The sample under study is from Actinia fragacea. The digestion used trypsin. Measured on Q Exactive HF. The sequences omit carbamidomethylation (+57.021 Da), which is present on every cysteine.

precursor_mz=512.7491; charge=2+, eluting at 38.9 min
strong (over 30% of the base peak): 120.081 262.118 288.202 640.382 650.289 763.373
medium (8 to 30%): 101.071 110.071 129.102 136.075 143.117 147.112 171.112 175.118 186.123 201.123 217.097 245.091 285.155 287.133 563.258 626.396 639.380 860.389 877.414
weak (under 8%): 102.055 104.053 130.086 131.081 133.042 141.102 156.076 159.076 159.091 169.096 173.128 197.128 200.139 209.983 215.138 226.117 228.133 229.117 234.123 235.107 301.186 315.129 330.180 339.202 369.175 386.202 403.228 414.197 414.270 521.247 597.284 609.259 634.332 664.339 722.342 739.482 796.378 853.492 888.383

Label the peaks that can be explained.
175.12 -> y1 +R, 288.20 -> y2 +L, 403.23 -> y3 +D, 563.26 -> y4 +C, 650.29 -> y5 +S, 763.37 -> y6 +L, 877.41 -> y7 +N, 262.12 -> b2 +FN, 386.20 -> y3-NH3, 860.39 -> y7-NH3, 245.09 -> b2-NH3, 234.12 -> a2, 173.13 -> internal LS-CO, 200.14 -> internal NL-CO, 201.12 -> internal LS, 228.13 -> internal NL, 229.12 -> internal DL, 120.08 -> Imm-F, 133.04 -> Imm-C(cam)

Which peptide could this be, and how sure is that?
FNLSCDLR, probability 0.99

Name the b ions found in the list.
b2.

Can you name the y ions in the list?
y1, y2, y3, y4, y5, y6 and y7.

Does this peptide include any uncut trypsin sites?
No missed sites.

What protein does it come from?
Multifunctional protein ADE2-like (LOC116293642, A0A6P8HPG3, Actinia tenebrosa), residues 299 to 306.